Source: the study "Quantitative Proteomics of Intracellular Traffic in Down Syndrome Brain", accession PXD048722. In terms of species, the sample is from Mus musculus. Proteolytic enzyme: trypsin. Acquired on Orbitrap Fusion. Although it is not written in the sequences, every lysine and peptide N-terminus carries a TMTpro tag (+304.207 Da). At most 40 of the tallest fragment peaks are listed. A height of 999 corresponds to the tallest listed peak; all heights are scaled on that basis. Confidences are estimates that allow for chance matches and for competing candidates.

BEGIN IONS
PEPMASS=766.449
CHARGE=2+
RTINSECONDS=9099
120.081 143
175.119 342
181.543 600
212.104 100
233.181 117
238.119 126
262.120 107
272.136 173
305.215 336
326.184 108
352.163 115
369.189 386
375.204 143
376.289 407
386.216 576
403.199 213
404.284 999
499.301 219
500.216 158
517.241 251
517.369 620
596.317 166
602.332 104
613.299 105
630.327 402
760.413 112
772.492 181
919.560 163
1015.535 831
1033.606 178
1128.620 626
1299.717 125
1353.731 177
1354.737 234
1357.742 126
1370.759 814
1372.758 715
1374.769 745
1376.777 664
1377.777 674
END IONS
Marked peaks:
175.119  y1+
386.216  y3+
499.301  y4+
760.413  y6+
1015.535  y9+
1128.620  y10+
404.284  b1+
517.369  b2+
772.492  b5+
919.560  b6+
1033.606  b7+
272.136  y2-NH3+
369.189  y3-NH3+
596.317  y5-NH3+
376.289  a1+
212.104  int PN
262.120  int FN
375.204  int FNI
403.199  int PSAF
517.241  int PSAFN
630.327  int PSAFNI
120.081  immonium F
305.215  cleaved tag
Hits:
1. VLPSAFNIPNR	very strong, 99%
Elemental formula: C64[13C]7H115N17[15N]2O18; Bond coverage: 7 of 10; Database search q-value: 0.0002; Protein match: DmX-like protein 2 (Dmxl2, Q8BPN8); Protein's organism: Mus musculus; Order not fixed by the main ion series: P3-A5, P9-N10